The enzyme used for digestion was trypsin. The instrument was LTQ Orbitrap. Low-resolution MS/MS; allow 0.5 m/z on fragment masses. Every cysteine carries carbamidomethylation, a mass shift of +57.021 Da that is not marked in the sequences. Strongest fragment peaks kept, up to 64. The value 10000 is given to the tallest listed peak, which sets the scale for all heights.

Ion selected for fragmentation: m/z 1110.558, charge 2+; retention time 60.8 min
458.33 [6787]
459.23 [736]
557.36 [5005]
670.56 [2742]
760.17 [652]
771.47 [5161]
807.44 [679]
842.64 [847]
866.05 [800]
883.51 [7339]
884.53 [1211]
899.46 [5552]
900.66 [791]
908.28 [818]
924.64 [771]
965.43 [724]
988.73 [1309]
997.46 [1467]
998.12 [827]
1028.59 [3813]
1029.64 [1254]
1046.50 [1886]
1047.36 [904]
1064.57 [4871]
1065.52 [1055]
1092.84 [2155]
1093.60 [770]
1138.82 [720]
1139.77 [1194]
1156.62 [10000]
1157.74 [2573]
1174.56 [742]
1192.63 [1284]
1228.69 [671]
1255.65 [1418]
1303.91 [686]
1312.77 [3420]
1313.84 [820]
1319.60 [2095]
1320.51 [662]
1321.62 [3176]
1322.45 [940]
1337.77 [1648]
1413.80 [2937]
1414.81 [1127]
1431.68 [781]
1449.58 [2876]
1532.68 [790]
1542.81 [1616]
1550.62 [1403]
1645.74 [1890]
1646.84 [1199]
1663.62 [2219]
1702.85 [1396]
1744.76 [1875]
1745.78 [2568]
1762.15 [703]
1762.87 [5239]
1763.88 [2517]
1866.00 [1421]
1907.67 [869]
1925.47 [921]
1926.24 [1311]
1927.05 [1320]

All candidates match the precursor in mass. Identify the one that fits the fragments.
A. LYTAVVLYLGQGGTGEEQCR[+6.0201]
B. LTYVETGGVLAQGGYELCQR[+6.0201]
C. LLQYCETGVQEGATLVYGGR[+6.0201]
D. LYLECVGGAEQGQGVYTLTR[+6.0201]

C, peptide LLQYCETGVQEGATLVYGGR[+6.0201].

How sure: almost certain, 99%
Identified fragments: y4 = 458.33, y5 +V = 557.36, y6 +L = 670.56, y7 +T = 771.47, y8 +A = 842.64, y9 +G = 899.46, y10 +E = 1028.59, y11 +Q = 1156.62, y12 +V = 1255.65, y13 +G = 1312.77, y14 +T = 1413.80, y15 +E = 1542.81, y16 +C = 1702.85, y17 +Y = 1866.00, y18++ +Q = 997.46, b6 = 807.44, b8 +TG = 965.43, b9 +V = 1064.57, b10 +Q = 1192.63, b11 +E = 1321.62, b13 +GA = 1449.58, b14 +T = 1550.62, b16 +LV = 1762.87, y17-H2O++ = 924.64, y18-H2O++ = 988.73, b9-H2O = 1046.50, b10-H2O = 1174.56, b13-H2O = 1431.68, b14-H2O = 1532.68, b15-H2O = 1645.74, b16-NH3 = 1745.78, y4 M+1 = 459.23, y9 M+1 = 900.66, y10 M+1 = 1029.64, b9-H2O M+1 = 1047.36, b9 M+1 = 1065.52, y11 M+1 = 1157.74, y13 M+1 = 1313.84, b11 M+1 = 1322.45, y14 M+1 = 1414.81, b16 M+1 = 1763.88